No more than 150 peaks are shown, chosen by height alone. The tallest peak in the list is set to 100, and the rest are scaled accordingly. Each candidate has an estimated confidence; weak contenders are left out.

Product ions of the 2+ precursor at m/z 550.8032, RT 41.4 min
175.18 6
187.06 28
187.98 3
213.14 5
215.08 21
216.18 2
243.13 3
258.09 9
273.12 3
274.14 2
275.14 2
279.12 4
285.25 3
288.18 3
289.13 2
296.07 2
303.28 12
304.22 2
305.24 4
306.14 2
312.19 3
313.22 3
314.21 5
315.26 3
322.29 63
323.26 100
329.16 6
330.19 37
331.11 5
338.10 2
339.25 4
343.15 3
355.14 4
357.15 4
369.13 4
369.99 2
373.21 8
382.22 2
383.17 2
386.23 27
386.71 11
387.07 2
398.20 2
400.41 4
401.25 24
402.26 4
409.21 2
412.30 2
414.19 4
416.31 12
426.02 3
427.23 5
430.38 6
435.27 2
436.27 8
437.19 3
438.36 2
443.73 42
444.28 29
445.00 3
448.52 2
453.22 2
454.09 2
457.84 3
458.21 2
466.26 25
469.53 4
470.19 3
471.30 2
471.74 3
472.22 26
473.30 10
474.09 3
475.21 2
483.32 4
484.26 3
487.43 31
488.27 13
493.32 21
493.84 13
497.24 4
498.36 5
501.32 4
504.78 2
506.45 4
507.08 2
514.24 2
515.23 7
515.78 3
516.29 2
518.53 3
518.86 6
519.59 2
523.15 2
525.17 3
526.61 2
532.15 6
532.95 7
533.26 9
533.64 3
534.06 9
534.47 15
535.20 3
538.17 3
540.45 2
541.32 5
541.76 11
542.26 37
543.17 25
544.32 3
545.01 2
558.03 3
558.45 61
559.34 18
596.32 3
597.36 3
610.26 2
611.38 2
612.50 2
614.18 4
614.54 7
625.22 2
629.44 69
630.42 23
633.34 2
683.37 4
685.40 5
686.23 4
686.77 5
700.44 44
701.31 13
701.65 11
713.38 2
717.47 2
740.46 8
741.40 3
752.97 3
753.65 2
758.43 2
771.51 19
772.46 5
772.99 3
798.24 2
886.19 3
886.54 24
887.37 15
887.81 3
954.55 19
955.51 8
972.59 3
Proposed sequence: DVDAAAAALRK (99%)
Modified residues: none; Theoretical neutral mass: 1099.5986 Da; Explained intensity: 51%; Source protein: Plasma membrane ATPase (AB1Y20_014485, A0AB34IDV0); Residues: 381-391; Species: Prymnesium parvum
What each peak is:
| m/z | ion |
|---|---|
| 187.06 | a_2 |
| 215.08 | b_2 |
| 285.25 | y_2-H2O |
| 303.28 | y_2 |
| 312.19 | b_3-H2O |
| 330.19 | b_3 |
| 373.21 | a_4 |
| 386.23 | y_8 2+ |
| 401.25 | b_4 |
| 402.26 | b_4 isotope |
| 416.31 | y_3 |
| 443.73 | y_9 2+ |
| 472.22 | b_5 |
| 473.30 | b_5 isotope |
| 487.43 | y_4 |
| 488.27 | y_4 isotope |
| 493.32 | y_10 2+ |
| 542.26 | parent-H2O 2+ |
| 558.45 | y_5 |
| 559.34 | y_5 isotope |
| 596.32 | b_7-H2O |
| 629.44 | y_6 |
| 630.42 | y_6 isotope |
| 685.40 | b_8 |
| 700.44 | y_7 |
| 701.31 | y_7 isotope |
| 771.51 | y_8 |
| 772.46 | y_8 isotope |
| 886.54 | y_9 |
| 887.37 | y_9 isotope |
| 954.55 | b_10 |
| 955.51 | b_10 isotope |

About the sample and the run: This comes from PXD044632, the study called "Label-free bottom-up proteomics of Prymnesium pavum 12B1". The sample was prepared from Prymnesium parvum. Recorded for this sample: strain: 12B1; material: lyophilized cell pellet; extract: tryptic peptides (urea/SDS lysate). The enzyme used for digestion was trypsin. Fragment spectra were generated by CID and measured on Orbitrap Fusion. Fragments were measured at unit resolution, so match them within 0.5 m/z.